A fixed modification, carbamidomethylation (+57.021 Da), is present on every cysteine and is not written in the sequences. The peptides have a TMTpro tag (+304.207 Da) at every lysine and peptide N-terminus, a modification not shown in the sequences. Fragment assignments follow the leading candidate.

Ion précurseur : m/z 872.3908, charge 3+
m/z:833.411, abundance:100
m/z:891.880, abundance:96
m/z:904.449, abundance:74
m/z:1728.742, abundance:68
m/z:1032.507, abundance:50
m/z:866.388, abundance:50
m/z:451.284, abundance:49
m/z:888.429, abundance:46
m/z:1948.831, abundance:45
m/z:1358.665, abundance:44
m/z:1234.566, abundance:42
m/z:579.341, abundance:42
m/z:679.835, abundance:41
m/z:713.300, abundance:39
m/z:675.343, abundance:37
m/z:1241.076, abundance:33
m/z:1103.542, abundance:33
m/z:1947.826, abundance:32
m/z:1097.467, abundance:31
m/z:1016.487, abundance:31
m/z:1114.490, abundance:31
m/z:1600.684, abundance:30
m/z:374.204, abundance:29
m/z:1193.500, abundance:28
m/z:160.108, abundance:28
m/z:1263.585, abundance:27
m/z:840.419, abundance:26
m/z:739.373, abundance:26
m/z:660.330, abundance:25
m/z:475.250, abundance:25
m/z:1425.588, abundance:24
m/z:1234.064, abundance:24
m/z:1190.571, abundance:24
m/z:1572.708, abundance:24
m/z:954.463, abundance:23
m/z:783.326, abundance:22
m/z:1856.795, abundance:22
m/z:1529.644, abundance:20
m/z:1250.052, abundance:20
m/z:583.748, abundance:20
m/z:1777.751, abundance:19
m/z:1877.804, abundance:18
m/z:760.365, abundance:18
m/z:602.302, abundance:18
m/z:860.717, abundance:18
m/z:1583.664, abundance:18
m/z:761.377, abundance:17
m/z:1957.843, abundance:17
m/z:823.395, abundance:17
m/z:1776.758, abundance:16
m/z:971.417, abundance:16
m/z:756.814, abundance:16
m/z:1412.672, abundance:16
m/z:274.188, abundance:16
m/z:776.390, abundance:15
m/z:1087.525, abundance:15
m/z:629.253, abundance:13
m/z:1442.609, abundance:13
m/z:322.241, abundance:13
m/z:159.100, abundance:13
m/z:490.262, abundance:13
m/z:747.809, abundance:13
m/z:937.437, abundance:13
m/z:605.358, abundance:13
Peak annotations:
ion	m/z
y2	274.188
y4	490.262
y6	675.343
y7	776.390
y8	833.411
y9	904.449
y10	1032.507
y11	1103.542
y12	1190.571
y14	1358.665
y14++	679.835
z1	159.100
z5	602.302
z7	760.365
z9	888.429
z10	1016.487
z11	1087.525
z18	1776.758
z19	1877.804
b4	823.395
b6	937.437
b7	1097.467
b10	1425.588
b12	1583.664
c1	451.284
c2	579.341
c3	739.373
c4	840.419
c6	954.463
c7	1114.490
c10	1442.609
c11	1529.644
c12	1600.684
c13	1728.742
c15	1856.795
c16	1957.843
z3+H	374.204
z4+H	475.250
z6+H	660.330
z7+H	761.377
z18+H	1777.751
parent-H2O+++	866.388
Proposed peptides:
* EQCTGGCCPASAQAGTGQTDVR 99%
Mods: only the fixed ones
Precursor mass error: +0.4 ppm
Matched intensity: 68%
Bonds covered: 18 of 21
Protein's organism: Homo sapiens
Neutral mass: 2614.151 Da
Order taken from the database: P9-A10, T19-D20

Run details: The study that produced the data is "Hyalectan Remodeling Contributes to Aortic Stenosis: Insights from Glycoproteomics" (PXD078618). Source organism: Homo sapiens. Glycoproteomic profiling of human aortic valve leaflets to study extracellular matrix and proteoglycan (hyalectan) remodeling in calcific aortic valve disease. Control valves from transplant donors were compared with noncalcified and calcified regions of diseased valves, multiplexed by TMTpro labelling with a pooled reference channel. Peptides were produced with trypsin as the protease. Fragmentation by EThcD; spectra measured on Orbitrap Ascend.